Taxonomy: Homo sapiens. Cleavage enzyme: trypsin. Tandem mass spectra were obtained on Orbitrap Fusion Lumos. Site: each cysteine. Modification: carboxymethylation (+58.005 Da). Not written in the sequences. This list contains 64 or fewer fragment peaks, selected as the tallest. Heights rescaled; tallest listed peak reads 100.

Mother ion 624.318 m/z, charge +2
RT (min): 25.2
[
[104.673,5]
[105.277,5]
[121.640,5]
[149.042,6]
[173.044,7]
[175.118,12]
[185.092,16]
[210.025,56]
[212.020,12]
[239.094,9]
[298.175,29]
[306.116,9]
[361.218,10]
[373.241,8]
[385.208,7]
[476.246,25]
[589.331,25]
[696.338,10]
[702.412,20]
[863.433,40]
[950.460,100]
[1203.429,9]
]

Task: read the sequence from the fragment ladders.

The precursor at m/z 624.318 with charge 2+ has a neutral mass of 1246.621 Da.

y ladder, starting at 19.018 for water plus a proton, read from the C-terminus:
y1 175.118: +156.100 = R
y3 361.218: +186.100 = possibly S + V (order not shown)
y4 476.246: +115.028 = D
y5 589.331: +113.085 = L/I
y6 702.412: +113.081 = L/I
y7 863.433: +161.021 = C(+58.01)
y8 950.460: +87.027 = S
MH+ exceeds the last y ion by 297.17, corresponding to residues left unassigned

b ladder, starting at 1.007 for a proton, read from the N-terminus:
b2 185.092: +184.085 = possibly P + S (order not shown)
b3 298.175: +113.083 = L/I
b4 385.208: +87.033 = S

Partial sequence: (184.085 Da)LSCLLD(186.100 Da)R. L stands for leucine or isoleucine, which have the same mass.

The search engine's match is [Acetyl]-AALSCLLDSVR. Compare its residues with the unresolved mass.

184.085 = [Acetyl]-AA (calculated 184.085)
186.100 = SV (calculated 186.100)
Calculated mass 1246.623 Da; observed 1246.621 Da.

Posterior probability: 99%
Identified fragments: y_1 175.118; b_2 185.092; b_3 298.175; y_3 361.218; b_4 385.208; y_4 476.246; y_5 589.331; y_6 702.412; y_7 863.433; y_8 950.460